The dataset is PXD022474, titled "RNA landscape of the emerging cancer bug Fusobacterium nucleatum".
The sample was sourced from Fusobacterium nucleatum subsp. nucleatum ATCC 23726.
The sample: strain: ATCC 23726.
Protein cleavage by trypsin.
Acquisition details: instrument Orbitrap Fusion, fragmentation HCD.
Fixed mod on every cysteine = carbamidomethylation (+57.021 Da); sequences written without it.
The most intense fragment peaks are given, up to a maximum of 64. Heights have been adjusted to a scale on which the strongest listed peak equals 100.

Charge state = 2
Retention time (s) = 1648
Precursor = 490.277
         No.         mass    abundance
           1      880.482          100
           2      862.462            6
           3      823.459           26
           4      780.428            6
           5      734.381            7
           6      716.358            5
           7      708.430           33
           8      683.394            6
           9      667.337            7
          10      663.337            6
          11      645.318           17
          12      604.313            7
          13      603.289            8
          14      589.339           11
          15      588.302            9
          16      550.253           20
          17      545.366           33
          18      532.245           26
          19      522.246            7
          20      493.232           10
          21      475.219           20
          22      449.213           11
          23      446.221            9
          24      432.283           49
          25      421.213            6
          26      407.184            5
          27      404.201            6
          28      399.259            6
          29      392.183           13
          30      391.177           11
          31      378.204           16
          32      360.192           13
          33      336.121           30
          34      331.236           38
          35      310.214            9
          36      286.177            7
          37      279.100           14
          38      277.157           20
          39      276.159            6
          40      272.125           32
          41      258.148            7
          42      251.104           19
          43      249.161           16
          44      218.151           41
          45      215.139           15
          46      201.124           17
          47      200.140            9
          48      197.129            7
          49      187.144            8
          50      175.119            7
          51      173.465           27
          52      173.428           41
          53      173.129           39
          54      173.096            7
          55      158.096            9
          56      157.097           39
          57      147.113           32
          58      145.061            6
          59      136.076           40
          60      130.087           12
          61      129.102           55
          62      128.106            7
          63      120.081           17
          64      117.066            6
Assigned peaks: 147.113: y1 +K | 218.151: y2 +A | 331.236: y3 +L | 432.283: y4 +T | 545.366: y5 +L | 708.430: y6 +Y | 823.459: y7 +D | 880.482: y8 +G | 157.097: b2 +VG | 272.125: b3 +D | 130.087: y1-NH3 | 200.140: y2-H2O | 201.124: y2-NH3 | 862.462: y8-H2O | 129.102: a2 | 187.144: int. LT-CO | 197.129: int. LT-H2O | 215.139: int. LT | 249.161: int. YL-CO | 251.104: int. DY-CO | 277.157: int. YL | 279.100: int. DY | 286.177: int. TLA | 336.121: int. GDY | 360.192: int. YLT-H2O | 378.204: int. YLT | 392.183: int. DYL | 399.259: int. LTLA | 493.232: int. DYLT | 136.076: immonium Y
Best candidate: VGDYLTLAK
Match probability: 99%
PTMs: none; Bonds covered: 8 of 8; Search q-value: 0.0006; Protein: Glycosyltransferase, group 1 family protein (HMPREF0397_0424, D5RB39); Residues: 340-348; Observed mass: 978.539 Da; Residues whose order the peaks leave open: none